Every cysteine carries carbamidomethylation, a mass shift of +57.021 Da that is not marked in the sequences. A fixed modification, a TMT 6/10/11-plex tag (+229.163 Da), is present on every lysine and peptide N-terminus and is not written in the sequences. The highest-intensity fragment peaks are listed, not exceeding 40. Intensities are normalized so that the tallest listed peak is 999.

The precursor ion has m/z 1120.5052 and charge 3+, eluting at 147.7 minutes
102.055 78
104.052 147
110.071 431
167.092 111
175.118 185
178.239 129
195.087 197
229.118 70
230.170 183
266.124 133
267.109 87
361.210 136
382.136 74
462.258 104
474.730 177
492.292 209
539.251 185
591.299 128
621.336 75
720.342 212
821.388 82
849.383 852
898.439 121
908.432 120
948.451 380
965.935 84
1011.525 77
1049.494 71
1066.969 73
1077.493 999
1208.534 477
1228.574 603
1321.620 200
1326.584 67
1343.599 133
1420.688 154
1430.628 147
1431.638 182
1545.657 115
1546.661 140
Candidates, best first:
1) MTEEEVEMLVAGHEDSN(deam)GCINYEAFVR | near certain
Molecular formula: C139[13C]4H220N35[15N]O51S3
Calculated monoisotopic mass: 3358.4995 Da
Precursor mass error: -1.7 ppm
Bond coverage: 19 of 26
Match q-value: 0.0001
Organism: Felis catus
Neutral mass: 3358.494 Da
Peak annotations:
102.055 78 imm E
104.052 147 imm M
110.071 431 imm H
167.092 111 int. GH-CO
175.118 185 y1
178.239 129 unknown
195.087 197 int. GH
229.118 70 int. EV
230.170 183 intact tag
266.124 133 int. AGH
267.109 87 int. HE
361.210 136 b1
382.136 74 int. HED
462.258 104 b2
474.730 177 unknown
492.292 209 y4
539.251 185 unknown
591.299 128 b3
621.336 75 y5
720.342 212 b4
821.388 82 a5
849.383 852 b5
898.439 121 y7
908.432 120 unknown
948.451 380 b6
965.935 84 unknown
1011.525 77 y8
1049.494 71 a7
1066.969 73 unknown
1077.493 999 b7
1208.534 477 b8
1228.574 603 y10
1321.620 200 b9
1326.584 67 y11-NH3
1343.599 133 y11
1420.688 154 b10
1430.628 147 y12
1431.638 182 y12 13C
1545.657 115 y13
1546.661 140 y13 13C

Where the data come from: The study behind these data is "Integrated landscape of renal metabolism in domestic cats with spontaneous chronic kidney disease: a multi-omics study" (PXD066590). Biological source: Felis catus. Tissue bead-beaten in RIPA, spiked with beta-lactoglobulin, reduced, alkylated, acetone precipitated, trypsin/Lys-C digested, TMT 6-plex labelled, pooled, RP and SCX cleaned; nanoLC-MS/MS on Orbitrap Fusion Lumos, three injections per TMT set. Experimental condition: material: kidney cortex. Digest: trypsin. Instrument of acquisition: Orbitrap Fusion Lumos.